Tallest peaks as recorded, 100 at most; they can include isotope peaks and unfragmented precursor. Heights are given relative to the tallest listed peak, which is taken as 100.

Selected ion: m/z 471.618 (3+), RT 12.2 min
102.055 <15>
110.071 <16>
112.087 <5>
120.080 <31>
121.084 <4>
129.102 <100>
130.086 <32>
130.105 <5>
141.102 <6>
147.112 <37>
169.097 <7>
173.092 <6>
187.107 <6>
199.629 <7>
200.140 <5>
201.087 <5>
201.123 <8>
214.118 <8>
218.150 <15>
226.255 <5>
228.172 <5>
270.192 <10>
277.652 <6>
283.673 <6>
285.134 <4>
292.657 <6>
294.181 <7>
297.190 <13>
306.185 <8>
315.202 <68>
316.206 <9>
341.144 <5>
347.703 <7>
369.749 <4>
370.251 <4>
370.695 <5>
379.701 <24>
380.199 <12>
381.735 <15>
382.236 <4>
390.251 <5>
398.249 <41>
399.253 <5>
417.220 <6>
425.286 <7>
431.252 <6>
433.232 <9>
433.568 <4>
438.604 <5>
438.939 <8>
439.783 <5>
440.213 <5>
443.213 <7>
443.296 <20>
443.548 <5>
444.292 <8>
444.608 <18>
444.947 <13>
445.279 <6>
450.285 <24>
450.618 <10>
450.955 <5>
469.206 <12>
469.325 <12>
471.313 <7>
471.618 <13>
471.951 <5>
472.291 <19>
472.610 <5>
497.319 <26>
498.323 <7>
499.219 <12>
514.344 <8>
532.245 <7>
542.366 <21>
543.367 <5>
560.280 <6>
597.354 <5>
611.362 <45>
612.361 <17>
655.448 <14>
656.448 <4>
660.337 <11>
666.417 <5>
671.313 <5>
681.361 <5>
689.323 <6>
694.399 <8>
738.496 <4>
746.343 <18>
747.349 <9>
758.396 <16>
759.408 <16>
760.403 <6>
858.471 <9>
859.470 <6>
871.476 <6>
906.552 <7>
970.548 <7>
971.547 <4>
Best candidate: RLQVNM(+15.99)LVKPAK (0.99)
Elemental formula: C62H113N19O16S
Monoisotopic mass: 1411.8333 Da
Matched intensity: 61%
Backbone bonds with an ion: 10 of 11
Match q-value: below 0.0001
Stretches of unproven order: R1-L2
Marked peaks:
y1 +K	147.112
y2 +A	218.150
y3 +P	315.202
y4 +K	443.296
y5 +V	542.366
y6 +L	655.448
b2 +RL	270.192
b3 +Q	398.249
b3 2+	199.629
b4 +V	497.319
b5 +N	611.362
b5 2+	306.185
b6 +M(+15.99)	758.396
b6 2+	379.701
b7 +L	871.476
b8 +V	970.548
y1-H2O	129.102
y1-NH3	130.086
y2-H2O	200.140
y2-NH3	201.123
y3-H2O	297.190
y4-H2O	425.286
b6-CH4SO	694.399
b6-H2O 2+	370.695
b8-CH4SO	906.552
a4	469.325
prec-CH4SO 3+	450.285
prec 3+	471.618
internal PA-CO	141.102
internal PA	169.097
internal VN	214.118
internal VK	228.172
immonium R-NH3	112.087
y1-H2O isotope	130.105
y3 isotope	316.206
b3 isotope	399.253
prec-CH4SO 3+ isotope	450.618
prec-CH4SO 3+ 2nd isotope	450.955
prec 3+ isotope	471.951
b4 isotope	498.323
y5 isotope	543.367
b5 isotope	612.361
y6 isotope	656.448
b8 isotope	971.547

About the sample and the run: Proteins were proteolysed with trypsin. Measurements were performed with Orbitrap Exploris 480 as the instrument.